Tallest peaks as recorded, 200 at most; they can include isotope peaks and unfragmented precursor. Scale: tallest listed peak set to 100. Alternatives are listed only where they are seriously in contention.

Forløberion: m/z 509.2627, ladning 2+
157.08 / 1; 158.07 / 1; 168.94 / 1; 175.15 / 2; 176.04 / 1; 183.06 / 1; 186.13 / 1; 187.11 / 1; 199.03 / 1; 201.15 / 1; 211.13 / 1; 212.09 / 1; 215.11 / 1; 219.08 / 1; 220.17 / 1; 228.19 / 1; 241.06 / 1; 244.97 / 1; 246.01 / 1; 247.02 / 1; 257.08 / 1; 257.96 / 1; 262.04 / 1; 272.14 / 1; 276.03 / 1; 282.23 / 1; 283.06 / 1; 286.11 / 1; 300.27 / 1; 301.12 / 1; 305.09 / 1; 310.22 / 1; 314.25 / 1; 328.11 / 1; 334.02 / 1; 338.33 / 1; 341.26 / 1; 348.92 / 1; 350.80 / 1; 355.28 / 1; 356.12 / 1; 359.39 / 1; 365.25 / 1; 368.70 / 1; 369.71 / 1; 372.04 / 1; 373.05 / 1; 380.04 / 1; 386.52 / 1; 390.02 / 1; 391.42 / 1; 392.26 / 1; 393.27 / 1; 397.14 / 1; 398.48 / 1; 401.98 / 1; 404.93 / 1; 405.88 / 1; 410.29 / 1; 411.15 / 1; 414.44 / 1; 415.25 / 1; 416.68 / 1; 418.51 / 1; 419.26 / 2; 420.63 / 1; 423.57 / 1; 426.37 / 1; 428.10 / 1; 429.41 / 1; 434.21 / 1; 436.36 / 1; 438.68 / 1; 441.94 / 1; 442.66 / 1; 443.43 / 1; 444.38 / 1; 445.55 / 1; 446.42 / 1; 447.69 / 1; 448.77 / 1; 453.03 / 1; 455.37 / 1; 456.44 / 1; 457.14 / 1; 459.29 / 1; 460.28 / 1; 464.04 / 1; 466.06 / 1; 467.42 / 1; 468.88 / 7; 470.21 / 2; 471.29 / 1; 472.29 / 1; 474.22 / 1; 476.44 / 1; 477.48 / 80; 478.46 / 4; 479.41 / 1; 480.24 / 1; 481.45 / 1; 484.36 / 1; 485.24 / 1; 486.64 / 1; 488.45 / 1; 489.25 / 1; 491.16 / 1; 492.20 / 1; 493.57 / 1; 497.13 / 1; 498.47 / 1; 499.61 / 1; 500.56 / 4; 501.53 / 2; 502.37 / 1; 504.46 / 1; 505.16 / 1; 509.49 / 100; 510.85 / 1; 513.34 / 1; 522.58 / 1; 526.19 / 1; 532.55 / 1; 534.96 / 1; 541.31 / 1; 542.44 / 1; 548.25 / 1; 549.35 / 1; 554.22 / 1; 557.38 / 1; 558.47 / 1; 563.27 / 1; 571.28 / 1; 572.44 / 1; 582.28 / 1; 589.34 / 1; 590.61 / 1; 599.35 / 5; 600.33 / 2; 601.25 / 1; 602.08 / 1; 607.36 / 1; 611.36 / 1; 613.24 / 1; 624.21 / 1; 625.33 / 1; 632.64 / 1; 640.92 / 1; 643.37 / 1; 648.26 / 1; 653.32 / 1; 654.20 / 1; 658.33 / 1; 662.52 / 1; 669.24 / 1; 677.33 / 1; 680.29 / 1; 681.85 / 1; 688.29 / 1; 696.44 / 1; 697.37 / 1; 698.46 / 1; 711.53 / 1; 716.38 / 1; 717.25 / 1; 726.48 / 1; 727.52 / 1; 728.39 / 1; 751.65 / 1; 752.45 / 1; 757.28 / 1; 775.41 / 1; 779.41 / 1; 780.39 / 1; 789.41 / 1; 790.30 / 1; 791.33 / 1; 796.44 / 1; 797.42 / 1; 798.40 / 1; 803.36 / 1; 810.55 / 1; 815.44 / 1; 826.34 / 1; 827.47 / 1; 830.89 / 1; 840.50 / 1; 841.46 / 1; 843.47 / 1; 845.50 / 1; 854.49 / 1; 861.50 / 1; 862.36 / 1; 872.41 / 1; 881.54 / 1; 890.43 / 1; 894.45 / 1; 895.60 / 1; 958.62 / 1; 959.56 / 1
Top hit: RAIEEPM[+15.9949]R (0.90)
Mass error: +3.5 ppm | Backbone bonds with an ion: 2 of 7 | Neutral mass: 1016.511 Da | Order taken from the database: R1-E4, P6-R8
Fragment matches:
599.35  b5+
500.56  precursor-H2O++
600.33  b5+ isotope
419.26  y3+
470.21  b4+
471.29  b4+ isotope

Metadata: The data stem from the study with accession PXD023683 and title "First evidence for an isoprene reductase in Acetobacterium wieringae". Recorded for this sample: organism: enrichment culture (Acetobacterium wieringae and Comamonas sp.); material: cells; medium: H2/bicarbonate minimal medium; treatment: no isoprene; time: 10 days. The protein sample was treated with trypsin for digestion. Fragment spectra were generated by HCD and measured on Orbitrap Fusion Lumos. Fragments were measured at unit resolution, so match them within 0.5 m/z.